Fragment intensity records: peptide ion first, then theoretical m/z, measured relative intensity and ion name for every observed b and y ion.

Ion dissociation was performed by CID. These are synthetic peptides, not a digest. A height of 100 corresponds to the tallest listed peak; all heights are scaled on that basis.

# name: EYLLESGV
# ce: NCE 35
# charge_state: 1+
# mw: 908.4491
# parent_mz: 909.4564
293.1132 3 "b2"
391.1823 8 "y4"
406.1973 13 "b3"
504.2664 22 "y5"
519.2813 19 "b4"
617.3505 19 "y6"
648.3239 56 "b5"
735.3560 50 "b6"
780.4138 2 "y7"
792.3774 100 "b7"

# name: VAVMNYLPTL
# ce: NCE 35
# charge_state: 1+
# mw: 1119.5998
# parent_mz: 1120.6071
443.2864 4 "y4"
678.3279 10 "b6"
720.3926 3 "y6"
791.4120 100 "b7"
851.4332 7 "y7"
888.4648 1 "b8"
950.5016 1 "y8"
989.5125 10 "b9"

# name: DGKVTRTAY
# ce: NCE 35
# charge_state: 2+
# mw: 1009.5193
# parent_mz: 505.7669
173.0557 2 "b2"
182.0812 4 "y1"
200.6132 2 "b4++"
253.1183 2 "y2"
301.1506 9 "b3"
329.1876 4 "b6++"
354.1660 1 "y3"
379.7114 3 "b7++"
400.2191 31 "b4"
415.2299 30 "b8++"
419.7427 23 "y7++"
448.2534 100 "y8++"
510.2671 2 "y4"
611.3148 69 "y5"
657.3679 6 "b6"
710.3832 73 "y6"
758.4155 2 "b7"
829.4526 5 "b8"

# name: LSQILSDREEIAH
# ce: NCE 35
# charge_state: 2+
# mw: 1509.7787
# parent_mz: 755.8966
227.1139 7 "y2"
329.1819 6 "b3"
340.1979 7 "y3"
442.2660 5 "b4"
469.2405 1 "y4"
555.3501 4 "b5"
586.3013 2 "b10++"
591.8093 5 "y10++"
598.2831 2 "y5"
642.3821 2 "b6"
655.8386 9 "y11++"
678.3619 3 "b12++"
699.3546 12 "y12++"
869.4112 6 "y7"
913.5101 3 "b8"
956.4432 29 "y8"
1042.5527 6 "b9"
1069.5272 19 "y9"
1171.5953 23 "b10"
1182.6113 8 "y10"
1284.6794 42 "b11"
1355.7166 100 "b12"